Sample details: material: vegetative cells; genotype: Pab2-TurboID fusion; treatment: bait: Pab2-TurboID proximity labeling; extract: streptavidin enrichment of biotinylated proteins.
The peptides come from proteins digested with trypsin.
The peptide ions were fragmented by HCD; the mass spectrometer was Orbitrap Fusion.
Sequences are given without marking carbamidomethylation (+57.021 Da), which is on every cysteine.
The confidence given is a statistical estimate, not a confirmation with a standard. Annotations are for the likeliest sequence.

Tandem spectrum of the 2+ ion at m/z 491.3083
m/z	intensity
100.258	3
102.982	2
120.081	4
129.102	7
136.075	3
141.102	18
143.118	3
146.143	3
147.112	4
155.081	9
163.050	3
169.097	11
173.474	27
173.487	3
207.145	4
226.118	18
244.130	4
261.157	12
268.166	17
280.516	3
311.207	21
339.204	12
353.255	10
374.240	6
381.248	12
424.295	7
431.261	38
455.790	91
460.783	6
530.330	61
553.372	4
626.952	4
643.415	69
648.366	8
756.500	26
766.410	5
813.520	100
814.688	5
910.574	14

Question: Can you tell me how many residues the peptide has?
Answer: 10 residues in total.

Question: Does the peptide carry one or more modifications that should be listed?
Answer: No, nothing to report.

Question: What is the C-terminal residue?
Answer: Lysine, K.

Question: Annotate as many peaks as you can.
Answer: y1-H2O (129.10); a2 (141.10); y1 (147.11); int PG (155.08); b2 (169.10); b3 (226.12); y2-NH3 (244.13); y2 (261.16); int PGL (268.17); a4 (311.21); b4 (339.20); y3 (374.24); int PGLI (381.25); y4 (431.26); y9(2+) (455.79); y5 (530.33); y6 (643.42); y7 (756.50); y8 (813.52); y9 (910.57)

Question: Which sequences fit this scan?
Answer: APGLIVGLNK
Match confidence: confident, 99%
Other contenders: none found